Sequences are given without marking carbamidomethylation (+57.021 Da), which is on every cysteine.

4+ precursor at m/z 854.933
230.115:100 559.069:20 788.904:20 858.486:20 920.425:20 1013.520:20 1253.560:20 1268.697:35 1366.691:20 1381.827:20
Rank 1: TQTQLQQQHLENQINNNSQRVLQSQPGER [60%]; else none of these [40%]
What each peak is: 1013.520 = y_9; 230.115 = b_2

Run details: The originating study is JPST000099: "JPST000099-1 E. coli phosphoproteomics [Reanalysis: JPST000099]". The sample under study is from Escherichia coli. Sample details: extract: phosphopeptide enrichment. Cleavage enzyme: trypsin. Mass spectrometer: TripleTOF 5600.